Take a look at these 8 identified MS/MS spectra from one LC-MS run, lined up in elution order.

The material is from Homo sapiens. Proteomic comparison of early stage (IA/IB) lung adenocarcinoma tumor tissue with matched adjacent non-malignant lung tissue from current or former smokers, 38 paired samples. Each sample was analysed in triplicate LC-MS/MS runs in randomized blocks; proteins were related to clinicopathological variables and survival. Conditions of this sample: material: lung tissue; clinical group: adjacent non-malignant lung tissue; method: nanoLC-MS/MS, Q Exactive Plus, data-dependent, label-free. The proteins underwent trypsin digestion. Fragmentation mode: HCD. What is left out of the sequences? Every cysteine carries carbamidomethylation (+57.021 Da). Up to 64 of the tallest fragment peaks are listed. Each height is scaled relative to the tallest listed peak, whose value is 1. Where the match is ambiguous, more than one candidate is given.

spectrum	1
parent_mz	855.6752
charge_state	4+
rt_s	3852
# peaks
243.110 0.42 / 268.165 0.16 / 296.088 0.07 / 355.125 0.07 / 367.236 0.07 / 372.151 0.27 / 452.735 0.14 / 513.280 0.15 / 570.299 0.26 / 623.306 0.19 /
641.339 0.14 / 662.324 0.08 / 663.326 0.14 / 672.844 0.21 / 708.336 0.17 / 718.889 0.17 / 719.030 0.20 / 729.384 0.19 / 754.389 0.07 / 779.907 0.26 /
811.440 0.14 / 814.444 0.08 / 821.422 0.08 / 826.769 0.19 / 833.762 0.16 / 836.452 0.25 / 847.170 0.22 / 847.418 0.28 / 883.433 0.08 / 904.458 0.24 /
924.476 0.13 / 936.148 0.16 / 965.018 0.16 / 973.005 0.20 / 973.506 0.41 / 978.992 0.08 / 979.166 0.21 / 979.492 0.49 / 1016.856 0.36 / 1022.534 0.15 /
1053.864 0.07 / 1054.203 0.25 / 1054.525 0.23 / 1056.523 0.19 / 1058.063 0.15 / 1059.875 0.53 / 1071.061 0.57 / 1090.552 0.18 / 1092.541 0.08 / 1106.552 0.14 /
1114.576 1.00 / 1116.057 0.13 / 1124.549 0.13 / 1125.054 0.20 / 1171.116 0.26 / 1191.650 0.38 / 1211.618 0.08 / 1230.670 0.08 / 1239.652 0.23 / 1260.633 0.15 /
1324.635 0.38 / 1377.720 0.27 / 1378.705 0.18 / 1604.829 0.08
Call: NQELEDNVHISPN(+0.98)GSIITIVGTRPSNHGTYR (confidence 99%)
Modified residues: deamidation on N13 | Share of listed intensity explained: 46%
Marked peaks:
| m/z | ion |
|---|---|
| 243.11 | b2 |
| 355.13 | b3-NH3 |
| 372.15 | b3 |
| 623.31 | y11^2+ |
| 672.84 | y12^2+ |
| 729.38 | y13^2+ |
| 779.91 | y14^2+ |
| 826.77 | y23^3+ |
| 836.45 | y15^2+ |
| 936.15 | y26^3+ |
| 965.02 | y18^2+ |
| 979.17 | y27^3+ |
| 979.49 | y27^3+ isotope |
| 1016.86 | y28^3+ |
| 1022.53 | y19^2+ |
| 1059.88 | y29^3+ |
| 1071.06 | y20^2+ |
| 1114.58 | y21^2+ |
| 1171.12 | y22^2+ |
| 1239.65 | y23^2+ |

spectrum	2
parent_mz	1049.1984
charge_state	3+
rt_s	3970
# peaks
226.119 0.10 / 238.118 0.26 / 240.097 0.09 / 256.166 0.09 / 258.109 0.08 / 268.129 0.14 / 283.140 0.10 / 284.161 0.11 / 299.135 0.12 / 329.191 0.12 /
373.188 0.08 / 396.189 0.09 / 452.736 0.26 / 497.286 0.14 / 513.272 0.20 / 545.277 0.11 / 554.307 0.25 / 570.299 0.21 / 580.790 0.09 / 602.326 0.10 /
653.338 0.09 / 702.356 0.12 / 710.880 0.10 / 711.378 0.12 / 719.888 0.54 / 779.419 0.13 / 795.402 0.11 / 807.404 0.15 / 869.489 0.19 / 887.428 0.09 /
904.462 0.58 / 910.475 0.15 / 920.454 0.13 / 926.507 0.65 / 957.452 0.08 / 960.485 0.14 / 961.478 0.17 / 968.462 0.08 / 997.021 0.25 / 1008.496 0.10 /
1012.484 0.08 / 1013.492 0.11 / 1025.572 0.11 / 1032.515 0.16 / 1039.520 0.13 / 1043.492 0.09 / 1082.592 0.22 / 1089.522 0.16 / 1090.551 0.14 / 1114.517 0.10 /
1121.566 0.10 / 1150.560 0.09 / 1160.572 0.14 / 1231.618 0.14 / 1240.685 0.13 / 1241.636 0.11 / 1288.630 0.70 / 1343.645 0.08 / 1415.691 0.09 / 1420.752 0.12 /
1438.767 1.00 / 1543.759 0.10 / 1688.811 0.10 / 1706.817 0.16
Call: LPYGYGPGGVAGAAGKAGYPTGTGVGPQAAAAAAAK (confidence 90%)
Modified residues: none | Share of listed intensity explained: 43%
Marked peaks:
| m/z | ion |
|---|---|
| 226.12 | int. PQ |
| 283.14 | int. GPQ |
| 710.88 | y17-H2O^2+ |
| 711.38 | y17-NH3^2+ |
| 719.89 | y17^2+ |
| 869.49 | y10 |
| 926.51 | y11 |
| 961.48 | b10 |
| 1025.57 | y12 |
| 1032.52 | b11 |
| 1082.59 | y13 |
| 1089.52 | b12 |
| 1160.57 | b13 |
| 1231.62 | b14 |
| 1288.63 | b15 |
| 1420.75 | y17-H2O |
| 1438.77 | y17 |

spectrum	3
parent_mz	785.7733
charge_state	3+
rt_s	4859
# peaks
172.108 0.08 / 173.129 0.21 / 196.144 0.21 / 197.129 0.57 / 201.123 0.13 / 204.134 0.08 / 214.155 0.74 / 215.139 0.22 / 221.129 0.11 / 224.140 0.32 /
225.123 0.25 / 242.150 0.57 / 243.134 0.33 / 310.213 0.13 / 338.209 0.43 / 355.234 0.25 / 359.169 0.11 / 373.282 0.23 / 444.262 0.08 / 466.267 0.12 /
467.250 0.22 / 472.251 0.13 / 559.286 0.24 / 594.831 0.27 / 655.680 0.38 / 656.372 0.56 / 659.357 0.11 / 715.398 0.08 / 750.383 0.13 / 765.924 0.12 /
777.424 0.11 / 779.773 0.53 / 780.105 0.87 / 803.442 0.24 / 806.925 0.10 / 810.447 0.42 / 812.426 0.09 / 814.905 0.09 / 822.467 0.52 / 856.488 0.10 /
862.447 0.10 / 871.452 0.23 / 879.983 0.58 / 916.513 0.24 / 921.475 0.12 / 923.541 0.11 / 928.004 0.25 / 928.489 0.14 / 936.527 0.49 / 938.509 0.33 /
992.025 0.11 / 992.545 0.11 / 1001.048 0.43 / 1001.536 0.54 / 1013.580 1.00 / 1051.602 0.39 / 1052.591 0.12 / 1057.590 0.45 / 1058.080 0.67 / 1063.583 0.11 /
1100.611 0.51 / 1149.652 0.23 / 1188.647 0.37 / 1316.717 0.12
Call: QLLELN(+0.98)LTLQHLQGGHADLIK (confidence 99%)
Modified residues: deamidation on N6 | Share of listed intensity explained: 62%
Marked peaks:
| m/z | ion |
|---|---|
| 197.13 | int. LT-H2O |
| 214.16 | a2 |
| 215.14 | int. LT |
| 224.14 | b2-H2O |
| 225.12 | b2-NH3 |
| 242.15 | b2 |
| 243.13 | int. LE |
| 338.21 | b3-NH3 |
| 355.23 | b3 |
| 373.28 | y3 |
| 466.27 | b4-H2O |
| 467.25 | b4-NH3 |
| 594.83 | y11^2+ |
| 715.40 | y13^2+ |
| 765.92 | y14^2+ |
| 779.77 | prec-H2O^3+ |
| 780.11 | prec-NH3^3+ |
| 810.45 | y8 |
| 822.47 | y15^2+ |
| 871.45 | y16-NH3^2+ |
| 879.98 | y16^2+ |
| 921.48 | y9-NH3 |
| 928.00 | y17-NH3^2+ |
| 936.53 | y17^2+ |
| 938.51 | y9 |
| 992.03 | b18^2+ |
| 992.55 | y18-NH3^2+ |
| 1001.05 | y18^2+ |
| 1051.60 | y10 |
| 1057.59 | y19^2+ |
| 1149.65 | b10-H2O |
| 1188.65 | y11 |
| 1316.72 | y12 |

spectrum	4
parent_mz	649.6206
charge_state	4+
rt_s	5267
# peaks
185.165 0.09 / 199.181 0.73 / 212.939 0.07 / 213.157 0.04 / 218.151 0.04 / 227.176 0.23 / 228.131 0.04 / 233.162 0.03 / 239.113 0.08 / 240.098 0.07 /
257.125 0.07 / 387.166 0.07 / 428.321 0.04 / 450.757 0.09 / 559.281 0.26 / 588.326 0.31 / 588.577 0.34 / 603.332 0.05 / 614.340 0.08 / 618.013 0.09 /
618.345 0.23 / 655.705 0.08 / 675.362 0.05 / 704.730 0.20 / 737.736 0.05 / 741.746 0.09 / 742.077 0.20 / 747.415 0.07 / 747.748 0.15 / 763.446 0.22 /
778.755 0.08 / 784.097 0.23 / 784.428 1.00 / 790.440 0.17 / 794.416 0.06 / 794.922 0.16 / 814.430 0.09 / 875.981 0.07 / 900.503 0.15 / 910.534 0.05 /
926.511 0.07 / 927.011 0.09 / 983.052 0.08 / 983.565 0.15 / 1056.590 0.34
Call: LIQQFLTLRPDQQLHIFNTLR as its M+1 isotope (confidence 90%)
Modified residues: none | Share of listed intensity explained: 42%
Marked peaks:
| m/z | ion |
|---|---|
| 199.18 | a2 |
| 227.18 | b2 |
| 450.76 | y7^2+ |
| 618.01 | y15^3+ |
| 618.35 | y15^3+ isotope |
| 655.71 | y16^3+ |
| 704.73 | y17^3+ |
| 747.42 | y18^3+ |
| 747.75 | y18^3+ isotope |
| 763.45 | y6 |
| 875.98 | y14^2+ |
| 900.50 | y7 |
| 926.51 | y15^2+ |
| 927.01 | y15^2+ isotope |
| 983.05 | y16^2+ |
| 1056.59 | y17^2+ |

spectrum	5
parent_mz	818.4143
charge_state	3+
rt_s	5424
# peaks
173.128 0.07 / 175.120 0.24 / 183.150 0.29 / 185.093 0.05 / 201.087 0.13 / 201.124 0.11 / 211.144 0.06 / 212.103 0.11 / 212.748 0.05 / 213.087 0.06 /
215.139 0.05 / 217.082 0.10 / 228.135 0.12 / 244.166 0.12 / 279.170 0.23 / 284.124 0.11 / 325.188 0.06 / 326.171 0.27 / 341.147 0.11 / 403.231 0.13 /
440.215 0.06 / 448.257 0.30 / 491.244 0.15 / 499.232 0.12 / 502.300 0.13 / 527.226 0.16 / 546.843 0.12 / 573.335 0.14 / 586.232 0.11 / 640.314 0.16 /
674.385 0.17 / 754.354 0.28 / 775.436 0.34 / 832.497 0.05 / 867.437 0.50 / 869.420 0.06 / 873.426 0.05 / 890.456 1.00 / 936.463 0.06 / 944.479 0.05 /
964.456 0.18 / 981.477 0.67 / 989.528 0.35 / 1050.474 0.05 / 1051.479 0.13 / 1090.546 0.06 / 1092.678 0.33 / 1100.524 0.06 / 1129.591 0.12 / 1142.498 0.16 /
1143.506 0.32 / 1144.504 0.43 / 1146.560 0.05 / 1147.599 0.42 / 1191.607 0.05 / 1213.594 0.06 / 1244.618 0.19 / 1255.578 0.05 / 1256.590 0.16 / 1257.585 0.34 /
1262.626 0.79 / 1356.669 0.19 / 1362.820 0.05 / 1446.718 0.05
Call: DPAGWLNINPIN(+0.98)GTVDTTAVLDR (confidence 98%)
Modified residues: deamidation on N12 | Share of listed intensity explained: 67%
Marked peaks:
| m/z | ion |
|---|---|
| 173.13 | int. TV-CO |
| 175.12 | y1 |
| 183.15 | int. PI-CO |
| 185.09 | a2 |
| 201.12 | int. TV |
| 211.14 | int. PI |
| 212.10 | int. NP |
| 213.09 | b2 |
| 217.08 | int. DT |
| 228.14 | int. LN |
| 284.12 | b3 |
| 325.19 | int. INP |
| 326.17 | int. PIN(+0.98) |
| 341.15 | b4 |
| 403.23 | y3 |
| 440.22 | int. NPIN(+0.98) |
| 499.23 | a5 |
| 502.30 | y4 |
| 527.23 | b5 |
| 573.34 | y5 |
| 640.31 | b6 |
| 674.39 | y6 |
| 754.35 | b7 |
| 775.44 | y7 |
| 867.44 | b8 |
| 873.43 | y8-NH3 |
| 890.46 | y8 |
| 964.46 | b9-NH3 |
| 981.48 | b9 |
| 989.53 | y9 |
| 1129.59 | y11-H2O |
| 1147.60 | y11 |
| 1191.61 | b11 |
| 1244.62 | y12-H2O |
| 1262.63 | y12 |
| 1446.72 | b14-H2O |

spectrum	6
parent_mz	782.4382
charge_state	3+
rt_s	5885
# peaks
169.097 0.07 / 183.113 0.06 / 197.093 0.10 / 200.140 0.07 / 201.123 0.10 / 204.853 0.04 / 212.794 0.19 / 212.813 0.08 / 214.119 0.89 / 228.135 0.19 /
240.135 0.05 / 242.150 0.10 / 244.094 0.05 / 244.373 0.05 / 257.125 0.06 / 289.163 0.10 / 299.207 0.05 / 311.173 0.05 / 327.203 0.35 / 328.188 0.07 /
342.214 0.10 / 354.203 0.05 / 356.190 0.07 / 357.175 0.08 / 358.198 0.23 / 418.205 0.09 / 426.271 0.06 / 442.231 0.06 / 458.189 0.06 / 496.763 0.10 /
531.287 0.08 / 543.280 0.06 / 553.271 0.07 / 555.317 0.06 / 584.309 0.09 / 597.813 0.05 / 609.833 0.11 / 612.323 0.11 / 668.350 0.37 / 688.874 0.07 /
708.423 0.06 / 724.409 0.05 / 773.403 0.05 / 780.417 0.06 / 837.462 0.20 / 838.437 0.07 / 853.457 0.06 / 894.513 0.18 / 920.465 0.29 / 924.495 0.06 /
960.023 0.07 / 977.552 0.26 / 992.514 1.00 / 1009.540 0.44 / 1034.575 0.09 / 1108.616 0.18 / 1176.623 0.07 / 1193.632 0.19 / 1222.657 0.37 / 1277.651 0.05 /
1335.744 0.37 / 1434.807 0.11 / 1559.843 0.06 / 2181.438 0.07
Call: VNIVDLQQVINVDLIHIENR as its M+1 isotope (confidence 90%)
Modified residues: none | Share of listed intensity explained: 60%
Marked peaks:
| m/z | ion |
|---|---|
| 197.09 | b2-NH3 |
| 200.14 | int. NI-CO |
| 214.12 | b2 |
| 228.14 | int. NI |
| 242.15 | int. LQ |
| 244.09 | int. EN |
| 257.13 | int. QQ |
| 289.16 | y2 |
| 299.21 | a3 |
| 327.20 | b3 |
| 328.19 | int. IVD |
| 357.18 | int. DLQ |
| 418.21 | y3 |
| 426.27 | b4 |
| 442.23 | int. NIVD |
| 496.76 | y8-NH3^2+ |
| 531.29 | y4 |
| 668.35 | y5 |
| 837.46 | y14-NH3^2+ |
| 894.51 | y7 |
| 960.02 | y16^2+ |
| 992.51 | y8-NH3 |
| 1009.54 | y8 |
| 1108.62 | y9 |
| 1222.66 | y10 |
| 1434.81 | y12 |

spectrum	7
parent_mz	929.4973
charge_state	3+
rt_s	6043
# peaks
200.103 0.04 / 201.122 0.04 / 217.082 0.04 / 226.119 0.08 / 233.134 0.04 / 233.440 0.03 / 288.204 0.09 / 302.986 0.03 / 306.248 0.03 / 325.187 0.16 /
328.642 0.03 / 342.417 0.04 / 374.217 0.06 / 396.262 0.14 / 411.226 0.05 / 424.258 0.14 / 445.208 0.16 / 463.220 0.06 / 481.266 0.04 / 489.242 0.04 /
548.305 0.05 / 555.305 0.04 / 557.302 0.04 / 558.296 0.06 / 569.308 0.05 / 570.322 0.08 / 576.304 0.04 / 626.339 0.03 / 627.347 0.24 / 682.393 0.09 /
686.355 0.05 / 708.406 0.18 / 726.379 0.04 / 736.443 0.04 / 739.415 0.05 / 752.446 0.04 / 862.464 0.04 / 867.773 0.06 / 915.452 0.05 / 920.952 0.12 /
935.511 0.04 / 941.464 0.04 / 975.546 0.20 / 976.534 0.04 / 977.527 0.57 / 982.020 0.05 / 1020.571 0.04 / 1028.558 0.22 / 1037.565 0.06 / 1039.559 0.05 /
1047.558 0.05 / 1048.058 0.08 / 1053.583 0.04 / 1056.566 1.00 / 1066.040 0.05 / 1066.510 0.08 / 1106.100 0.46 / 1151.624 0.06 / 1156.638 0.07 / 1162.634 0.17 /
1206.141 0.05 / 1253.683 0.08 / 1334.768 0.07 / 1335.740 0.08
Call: LN(+0.98)FSLVGTPLSAFGNLRPVLAEDAQR (confidence 90%)
Modified residues: deamidation on N2 | Share of listed intensity explained: 46%
Marked peaks:
| m/z | ion |
|---|---|
| 200.10 | int. AQ |
| 201.12 | a2 |
| 374.22 | y3 |
| 445.21 | b4-H2O |
| 463.22 | b4 |
| 489.24 | y4 |
| 548.31 | a5 |
| 558.30 | b5-H2O |
| 569.31 | y10-NH3^2+ |
| 576.30 | b5 |
| 977.53 | y18^2+ |
| 1047.56 | y20-H2O^2+ |
| 1048.06 | y20-NH3^2+ |
| 1056.57 | y20^2+ |
| 1106.10 | y21^2+ |
| 1162.63 | y22^2+ |

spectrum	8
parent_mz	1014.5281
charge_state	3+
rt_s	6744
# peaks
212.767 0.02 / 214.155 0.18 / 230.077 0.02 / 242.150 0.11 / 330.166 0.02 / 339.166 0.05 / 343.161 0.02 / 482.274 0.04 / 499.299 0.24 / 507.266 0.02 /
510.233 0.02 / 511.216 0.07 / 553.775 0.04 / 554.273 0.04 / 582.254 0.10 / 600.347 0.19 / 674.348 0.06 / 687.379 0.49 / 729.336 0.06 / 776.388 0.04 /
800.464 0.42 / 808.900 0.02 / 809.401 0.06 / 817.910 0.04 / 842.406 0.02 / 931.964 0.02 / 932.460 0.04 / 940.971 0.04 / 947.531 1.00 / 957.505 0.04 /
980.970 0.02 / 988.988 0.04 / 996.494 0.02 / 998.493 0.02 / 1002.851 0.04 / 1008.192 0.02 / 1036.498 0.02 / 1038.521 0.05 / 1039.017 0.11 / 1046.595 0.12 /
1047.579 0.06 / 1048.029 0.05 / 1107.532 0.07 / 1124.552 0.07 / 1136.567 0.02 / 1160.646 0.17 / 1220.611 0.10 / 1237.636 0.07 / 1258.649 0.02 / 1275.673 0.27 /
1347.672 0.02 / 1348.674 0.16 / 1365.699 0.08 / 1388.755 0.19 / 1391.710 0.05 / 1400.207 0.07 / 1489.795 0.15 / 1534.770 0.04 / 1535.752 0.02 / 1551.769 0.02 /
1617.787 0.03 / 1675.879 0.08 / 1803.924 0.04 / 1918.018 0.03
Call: QLNGDAFIGHALQWTLDNVFLSTPNLR as its M+1 isotope (confidence 90%)
Modified residues: none | Share of listed intensity explained: 90%
Marked peaks:
| m/z | ion |
|---|---|
| 214.16 | a2 |
| 230.08 | int. DN |
| 242.15 | b2 |
| 330.17 | int. TLD |
| 339.17 | b3-NH3 |
| 343.16 | int. LDN |
| 482.27 | y4-NH3 |
| 499.30 | y4 |
| 510.23 | b5-H2O |
| 511.22 | b5-NH3 |
| 553.78 | b11-H2O^2+ |
| 554.27 | b11-NH3^2+ |
| 582.25 | b6-NH3 |
| 600.35 | y5 |
| 674.35 | b13-H2O^2+ |
| 687.38 | y6 |
| 776.39 | b14^2+ |
| 800.46 | y7 |
| 817.91 | b15-H2O^2+ |
| 842.41 | b8-NH3 |
| 931.96 | b17-H2O^2+ |
| 932.46 | b17-NH3^2+ |
| 940.97 | b17^2+ |
| 947.53 | y8 |
| 988.99 | b18-H2O^2+ |
| 1008.19 | prec-H2O^3+ |
| 1036.50 | b10-NH3 |
| 1038.52 | b19-H2O^2+ |
| 1039.02 | b19-NH3^2+ |
| 1046.60 | y9 |
| 1107.53 | b11-NH3 |
| 1124.55 | b11 |
| 1160.65 | y10 |
| 1220.61 | b12-NH3 |
| 1237.64 | b12 |
| 1258.65 | y11-NH3 |
| 1275.67 | y11 |
| 1347.67 | b13-H2O |
| 1348.67 | b13-NH3 |
| 1365.70 | b13 |
| 1388.76 | y12 |
| 1391.71 | y25-NH3^2+ |
| 1400.21 | y25^2+ |
| 1489.80 | y13 |
| 1551.77 | b14 |
| 1675.88 | y14 |
| 1803.92 | y15 |